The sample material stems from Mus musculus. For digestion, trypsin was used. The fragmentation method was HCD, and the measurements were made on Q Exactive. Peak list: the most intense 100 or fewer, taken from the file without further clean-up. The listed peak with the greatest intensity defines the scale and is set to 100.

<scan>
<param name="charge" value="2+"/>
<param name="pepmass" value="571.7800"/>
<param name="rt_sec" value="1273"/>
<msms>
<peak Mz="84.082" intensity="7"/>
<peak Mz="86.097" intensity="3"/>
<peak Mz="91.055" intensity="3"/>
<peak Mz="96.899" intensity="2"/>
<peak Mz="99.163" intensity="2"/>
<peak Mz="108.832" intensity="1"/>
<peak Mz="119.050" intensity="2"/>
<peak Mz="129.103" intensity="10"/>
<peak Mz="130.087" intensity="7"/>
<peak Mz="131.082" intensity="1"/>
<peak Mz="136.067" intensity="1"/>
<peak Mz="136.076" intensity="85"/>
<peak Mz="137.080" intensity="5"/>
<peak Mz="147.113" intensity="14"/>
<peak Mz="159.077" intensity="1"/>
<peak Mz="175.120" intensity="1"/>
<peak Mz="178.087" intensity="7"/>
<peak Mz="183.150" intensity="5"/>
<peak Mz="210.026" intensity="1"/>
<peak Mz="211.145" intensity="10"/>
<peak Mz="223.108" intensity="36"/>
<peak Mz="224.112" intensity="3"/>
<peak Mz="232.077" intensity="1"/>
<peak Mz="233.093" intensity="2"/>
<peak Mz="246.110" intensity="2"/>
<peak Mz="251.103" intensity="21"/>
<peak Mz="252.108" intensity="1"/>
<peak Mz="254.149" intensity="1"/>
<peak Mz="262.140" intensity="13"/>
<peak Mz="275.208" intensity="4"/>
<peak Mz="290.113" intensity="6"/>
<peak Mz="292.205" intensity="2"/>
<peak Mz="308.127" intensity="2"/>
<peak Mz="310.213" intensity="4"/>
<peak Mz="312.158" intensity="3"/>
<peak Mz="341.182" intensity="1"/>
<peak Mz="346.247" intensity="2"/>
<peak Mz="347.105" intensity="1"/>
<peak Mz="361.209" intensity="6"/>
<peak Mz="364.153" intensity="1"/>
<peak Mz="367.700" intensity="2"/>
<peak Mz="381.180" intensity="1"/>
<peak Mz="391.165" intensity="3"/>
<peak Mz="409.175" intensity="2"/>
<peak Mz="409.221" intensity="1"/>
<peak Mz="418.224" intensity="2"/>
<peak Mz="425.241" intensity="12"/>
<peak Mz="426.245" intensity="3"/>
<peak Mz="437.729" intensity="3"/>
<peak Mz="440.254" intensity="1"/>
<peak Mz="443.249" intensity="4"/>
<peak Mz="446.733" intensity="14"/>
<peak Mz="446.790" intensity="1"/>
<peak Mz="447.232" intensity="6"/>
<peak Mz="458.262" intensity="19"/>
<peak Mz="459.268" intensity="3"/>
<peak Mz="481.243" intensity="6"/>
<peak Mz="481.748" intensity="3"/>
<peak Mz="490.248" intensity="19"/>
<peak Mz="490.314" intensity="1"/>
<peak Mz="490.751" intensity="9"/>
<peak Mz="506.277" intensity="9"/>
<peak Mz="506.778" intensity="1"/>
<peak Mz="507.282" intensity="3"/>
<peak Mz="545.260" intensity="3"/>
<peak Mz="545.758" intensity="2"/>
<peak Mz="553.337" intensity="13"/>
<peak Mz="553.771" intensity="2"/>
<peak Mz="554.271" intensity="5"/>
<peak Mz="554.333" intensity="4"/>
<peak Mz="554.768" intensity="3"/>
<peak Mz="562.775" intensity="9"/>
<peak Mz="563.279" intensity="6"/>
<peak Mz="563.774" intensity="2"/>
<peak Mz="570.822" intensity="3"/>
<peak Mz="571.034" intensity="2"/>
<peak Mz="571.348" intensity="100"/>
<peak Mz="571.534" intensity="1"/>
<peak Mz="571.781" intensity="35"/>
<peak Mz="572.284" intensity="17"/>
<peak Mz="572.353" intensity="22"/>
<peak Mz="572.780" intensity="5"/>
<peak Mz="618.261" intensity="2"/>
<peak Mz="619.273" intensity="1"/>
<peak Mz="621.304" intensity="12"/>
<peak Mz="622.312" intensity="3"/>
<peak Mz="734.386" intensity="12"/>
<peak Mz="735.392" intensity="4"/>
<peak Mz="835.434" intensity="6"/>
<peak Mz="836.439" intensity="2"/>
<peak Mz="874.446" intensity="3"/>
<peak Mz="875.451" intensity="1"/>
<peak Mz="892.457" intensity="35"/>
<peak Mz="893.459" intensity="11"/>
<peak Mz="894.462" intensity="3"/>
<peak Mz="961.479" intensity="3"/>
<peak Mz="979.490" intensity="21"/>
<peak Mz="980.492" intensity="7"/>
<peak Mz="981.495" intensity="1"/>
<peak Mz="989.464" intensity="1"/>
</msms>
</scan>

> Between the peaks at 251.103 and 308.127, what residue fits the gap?
For a gap of 57.024, the match is glycine (G), with residue mass 57.021.

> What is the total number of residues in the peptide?
Residue count: 10.

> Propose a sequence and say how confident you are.
YSGTLDC(+57.02)AKK
Confidence in the match: 99%

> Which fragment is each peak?
* 136.08 = Y immonium
* 223.11 = a2
* 892.46 = y8
* 571.78 = precursor^2
* 251.10 = b2
* 979.49 = y9
* 490.25 = y9^2
* 572.28 = precursor^2 iso1
* 446.73 = y8^2
* 147.11 = y1
* 621.30 = y5
* 734.39 = y6
* 893.46 = y8 iso1
* 129.10 = y1-H2O
* 506.28 = y4
* 562.78 = precursor-H2O^2
* 490.75 = y9^2 iso1
* 980.49 = y9 iso1
* 84.08 = K-NH3 immonium
* 130.09 = y1-NH3
* 481.24 = y9-H2O^2
* 835.43 = y7
* 290.11 = b3-H2O
* 563.28 = precursor-H2O^2 iso1
* 447.23 = y8^2 iso1
* 137.08 = Y immonium iso1
* 572.78 = precursor^2 iso2
* 275.21 = y2
* 735.39 = y6 iso1
* 224.11 = a2 iso1
* 874.45 = y8-H2O
* 894.46 = y8 iso2
* 622.31 = y5 iso1
* 481.75 = y9-H2O^2 iso1
* 437.73 = y8-H2O^2
* 961.48 = y9-H2O
* 507.28 = y4 iso1
* 391.17 = b4-H2O
* 86.10 = L/I immonium
* 233.09 = b2-H2O
* 836.44 = y7 iso1
* 346.25 = y3
* 409.18 = b4
* 308.13 = b3
* 418.22 = y7^2
* 246.11 = int. SGT
* 367.70 = y6^2
* 252.11 = b2 iso1
* 381.18 = a4
* 131.08 = int. GT-CO
* 159.08 = int. GT
* 409.22 = y7-H2O^2
* 347.11 = int. DC(+57.02)A
* 875.45 = y8-H2O iso1
* 619.27 = b6-H2O
* 981.50 = y9 iso2
* 232.08 = int. C(+57.02)A

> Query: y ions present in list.
y1, y2, y3, y4, y5, y6, y7, y8 and y9.

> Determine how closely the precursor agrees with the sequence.
m/z (calc) = 571.7792; error = +1.5 ppm.

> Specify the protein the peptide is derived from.
Mitochondrial carnitine/acylcarnitine carrier protein (Slc25a20, Q9Z2Z6), residues 149 to 158.